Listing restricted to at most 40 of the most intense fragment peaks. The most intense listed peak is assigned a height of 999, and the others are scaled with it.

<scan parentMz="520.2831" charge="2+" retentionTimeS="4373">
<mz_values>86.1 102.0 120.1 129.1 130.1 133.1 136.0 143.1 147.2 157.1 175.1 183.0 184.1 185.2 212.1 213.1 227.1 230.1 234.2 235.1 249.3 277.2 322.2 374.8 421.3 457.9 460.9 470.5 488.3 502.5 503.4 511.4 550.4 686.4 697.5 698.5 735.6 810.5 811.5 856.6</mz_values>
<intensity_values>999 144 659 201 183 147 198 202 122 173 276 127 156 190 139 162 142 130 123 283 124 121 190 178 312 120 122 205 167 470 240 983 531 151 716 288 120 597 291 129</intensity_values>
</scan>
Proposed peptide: QTLFEVFR, probability 0.99
Mods: none; Chemical formula: C49H74N12O13; Calculated mass: 1038.5498 Da; Error: +1.7 ppm; Bonds covered: 6 of 7; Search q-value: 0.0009; Organism: Toxoplasma gondii; Precursor neutral mass: 1038.552 Da; Order not fixed by the main ion series: Q1-T2
Peaks accounted for:
| m/z | ion |
|---|---|
| 86.1 | imm. L/I |
| 120.1 | imm. F |
| 157.1 | y(1)-H2O |
| 175.1 | y(1) |
| 212.1 | b(2)-H2O |
| 213.1 | b(2)-NH3 |
| 230.1 | b(2) |
| 322.2 | y(2) |
| 421.3 | y(3) |
| 511.4 | prec-H2O^2 |
| 550.4 | y(4) |
| 697.5 | y(5) |
| 698.5 | y(5) iso1 |
| 810.5 | y(6) |
| 811.5 | y(6) iso1 |

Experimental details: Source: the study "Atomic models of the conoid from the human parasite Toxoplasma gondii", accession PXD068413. Sample from Toxoplasma gondii. Proteins were proteolysed with trypsin. The peptides were measured on Orbitrap Eclipse. Expect fragment mass errors of up to 0.5 m/z.